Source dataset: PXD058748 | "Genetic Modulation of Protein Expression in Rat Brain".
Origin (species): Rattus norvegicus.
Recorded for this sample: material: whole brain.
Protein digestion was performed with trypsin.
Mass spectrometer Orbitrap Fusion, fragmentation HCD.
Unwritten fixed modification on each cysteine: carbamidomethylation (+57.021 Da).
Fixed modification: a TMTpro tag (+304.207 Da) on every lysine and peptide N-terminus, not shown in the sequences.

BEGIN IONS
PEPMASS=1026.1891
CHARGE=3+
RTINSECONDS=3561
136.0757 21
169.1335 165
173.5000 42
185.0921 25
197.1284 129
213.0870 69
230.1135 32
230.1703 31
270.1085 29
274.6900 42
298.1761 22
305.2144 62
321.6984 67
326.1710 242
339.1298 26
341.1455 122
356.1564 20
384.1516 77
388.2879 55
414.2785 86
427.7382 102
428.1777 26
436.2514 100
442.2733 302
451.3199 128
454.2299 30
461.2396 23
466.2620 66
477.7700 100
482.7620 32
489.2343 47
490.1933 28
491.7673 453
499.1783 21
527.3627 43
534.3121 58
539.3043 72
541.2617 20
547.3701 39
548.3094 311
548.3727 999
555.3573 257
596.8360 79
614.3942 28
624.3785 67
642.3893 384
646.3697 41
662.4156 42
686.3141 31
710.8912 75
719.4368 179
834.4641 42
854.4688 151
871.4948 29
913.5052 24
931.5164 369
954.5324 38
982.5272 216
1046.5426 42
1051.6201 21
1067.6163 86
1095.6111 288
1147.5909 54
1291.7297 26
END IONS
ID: HISPDQLPVEYGGTMTDPDGNPK
Probability: 99%
Formula: C122[13C]14H212N30[15N]4O44S
Monoisotopic mass: 3075.5468 Da
Cleavages seen: 17 of 22
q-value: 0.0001
Protein match: SEC14-like protein 2 (Sec14l2, Q99MS0)
Taxon: Rattus norvegicus
Neutral mass: 3075.545 Da
Interpreted peaks: 136.0757 (Imm-Y), 169.1335 (internal-PV-CO), 185.0921 (internal-SP), 197.1284 (internal-PV), 213.0870 (internal-PD), 270.1085 (internal-PDG), 274.6900 (y(2)++), 298.1761 (internal-ISP), 305.2144 (cleaved tag), 321.6984 (b(3)++), 326.1710 (internal-PVE), 341.1455 (internal-PDQ), 384.1516 (internal-PDGN), 414.2785 (a(1)), 427.7382 (b(5)++), 428.1777 (internal-SPDQ), 442.2733 (b(1)), 451.3199 (y(1)), 454.2299 (internal-PDQL), 466.2620 (y(6)++), 482.7620 (b(6)-H2O++), 489.2343 (internal-PVEY), 491.7673 (b(6)++), 527.3627 (a(2)), 539.3043 (b(7)-H2O++), 548.3094 (b(7)++), 548.3727 (y(2)), 555.3573 (b(2)), 596.8360 (b(8)++), 614.3942 (a(3)), 624.3785 (b(3)-H2O), 642.3893 (b(3)), 646.3697 (b(9)++), 662.4156 (y(3)), 710.8912 (b(10)++), 719.4368 (y(4)), 834.4641 (y(5)), 854.4688 (b(5)), 913.5052 (y(6)-H2O), 931.5164 (y(6)), 954.5324 (a(6)), 982.5272 (b(6)), 1046.5426 (y(7)), 1067.6163 (a(7)), 1095.6111 (b(7)), 1147.5909 (y(8)), 1291.7297 (b(9))